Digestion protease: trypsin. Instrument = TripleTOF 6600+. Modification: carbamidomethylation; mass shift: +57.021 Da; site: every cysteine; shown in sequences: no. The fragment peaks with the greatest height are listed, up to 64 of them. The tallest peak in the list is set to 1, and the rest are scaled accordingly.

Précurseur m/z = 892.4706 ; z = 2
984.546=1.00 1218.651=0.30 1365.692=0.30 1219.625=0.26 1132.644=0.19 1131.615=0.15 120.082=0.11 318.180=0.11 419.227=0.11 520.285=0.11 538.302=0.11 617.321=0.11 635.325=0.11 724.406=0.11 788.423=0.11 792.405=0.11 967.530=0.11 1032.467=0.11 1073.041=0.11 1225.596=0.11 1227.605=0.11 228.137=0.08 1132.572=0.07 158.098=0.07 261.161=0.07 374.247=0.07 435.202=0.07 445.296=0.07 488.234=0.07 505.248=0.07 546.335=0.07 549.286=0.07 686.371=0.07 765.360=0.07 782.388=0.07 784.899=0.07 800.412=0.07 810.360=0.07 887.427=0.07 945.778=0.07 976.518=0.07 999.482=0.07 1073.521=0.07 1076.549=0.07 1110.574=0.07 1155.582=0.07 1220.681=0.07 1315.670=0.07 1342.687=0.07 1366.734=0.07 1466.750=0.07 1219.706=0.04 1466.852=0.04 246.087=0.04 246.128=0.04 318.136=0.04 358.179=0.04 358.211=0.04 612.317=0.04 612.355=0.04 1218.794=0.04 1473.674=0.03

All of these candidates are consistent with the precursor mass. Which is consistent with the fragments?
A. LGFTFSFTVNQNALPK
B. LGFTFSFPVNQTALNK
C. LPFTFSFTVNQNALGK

Pick B, LGFTFSFPVNQTALNK. Matched b and y ions stand at 8 for A, 12 for B and 1 for C.

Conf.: 99%
Peak labels:
y9 984.55
y11 1218.65
y12 1365.69
y10 1131.62
Imm-F 120.08
b3 318.18
b4 419.23
b6-H2O 635.33
y7 788.42
y9-NH3 967.53
y3 374.25
y5 546.34
b7-H2O 782.39
b7 800.41
b10 1110.57
y13 1466.75